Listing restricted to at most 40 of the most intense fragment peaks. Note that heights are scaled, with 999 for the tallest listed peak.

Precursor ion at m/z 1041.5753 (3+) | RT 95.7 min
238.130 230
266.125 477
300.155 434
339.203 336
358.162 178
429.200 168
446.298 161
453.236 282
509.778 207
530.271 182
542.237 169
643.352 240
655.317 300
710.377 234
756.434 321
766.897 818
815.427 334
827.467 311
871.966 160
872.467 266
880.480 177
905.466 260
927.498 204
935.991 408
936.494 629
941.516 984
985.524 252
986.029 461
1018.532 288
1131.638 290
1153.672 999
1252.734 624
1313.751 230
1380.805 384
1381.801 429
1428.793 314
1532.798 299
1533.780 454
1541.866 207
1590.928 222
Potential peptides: {"[Carbamidomethyl]-HAFEIIHLLTGENPLQVLVNAIINSGPR": "50%", "other": "50%"}
Precursor neutral mass: 3121.704 Da
Assigned peaks:
1153.672 y11
941.516 y9
766.897 b13^2+
936.494 b16^2+ 13C
1252.734 y12
266.125 b2
986.029 b17^2+ 13C
1381.801 y13 13C
935.991 b16^2+
1380.805 y13
339.203 PLQ internal
815.427 b14^2+
756.434 y7
827.467 y8
655.317 b5
1532.798 b13
1131.638 b9
1018.532 b8
453.236 b7^2+
872.467 b15^2+ 13C
905.466 b7
985.524 b17^2+
643.352 y6
238.130 a2
1590.928 y15
509.778 b8^2+
927.498 b16-NH3^2+
530.271 y5
542.237 b4
871.966 b15^2+

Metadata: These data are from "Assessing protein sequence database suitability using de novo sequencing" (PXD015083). The study evaluates automated de novo peptide sequencing as a way to judge whether tandem mass spectra contain peptide spectra and whether a protein sequence database suits a sample from unsequenced species or mixed communities. Various samples were analysed, including human cells, nematodes, insects, cave bear bone, fish hydrogel and glacial silt; this run is the ampullae of Lorenzini hydrogel from a little skate. Sample details: organism: Leucoraja erinacea (little skate); material: ampullae of Lorenzini hydrogel; extract: tryptic digest, MCX solid phase extraction. The digestion used trypsin. The spectra were recorded with HCD fragmentation.